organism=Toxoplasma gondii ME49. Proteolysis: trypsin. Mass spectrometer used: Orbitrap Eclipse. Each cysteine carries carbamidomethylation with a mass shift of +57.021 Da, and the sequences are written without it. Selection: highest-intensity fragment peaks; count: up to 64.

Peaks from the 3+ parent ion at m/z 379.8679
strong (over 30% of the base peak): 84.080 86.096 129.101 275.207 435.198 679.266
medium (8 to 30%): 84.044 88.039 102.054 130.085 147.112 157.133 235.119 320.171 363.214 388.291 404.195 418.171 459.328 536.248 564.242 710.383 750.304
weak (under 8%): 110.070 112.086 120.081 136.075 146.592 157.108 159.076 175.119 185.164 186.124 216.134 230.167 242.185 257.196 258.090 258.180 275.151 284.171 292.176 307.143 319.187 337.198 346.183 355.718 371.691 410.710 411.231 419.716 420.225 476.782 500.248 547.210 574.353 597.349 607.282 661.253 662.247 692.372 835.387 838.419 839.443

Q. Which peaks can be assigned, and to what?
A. 84.044 is imm. E-18; 84.080 is imm. K-17; 86.096 is imm. L/I; 88.039 is imm. D; 102.054 is imm. E; 112.086 is imm. R-17; 129.101 is y1-18; 130.085 is y1-17; 136.075 is imm. Y; 147.112 is y1; 230.167 is y4^2+; 242.185 is internal IK; 257.196 is y2-18; 258.180 is y2-17; 275.207 is y2; 292.176 is a2; 320.171 is b2; 388.291 is y3; 418.171 is b3-17; 435.198 is b3; 459.328 is y4; 536.248 is a4; 547.210 is b4-17; 564.242 is b4; 574.353 is y5; 661.253 is b5-18; 679.266 is b5; 750.304 is b6

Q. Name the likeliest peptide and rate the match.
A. RYDEDAIKK
Conf.: near certain
Close rivals: nothing close

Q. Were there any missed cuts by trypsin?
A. n = 2; after R1 and K8.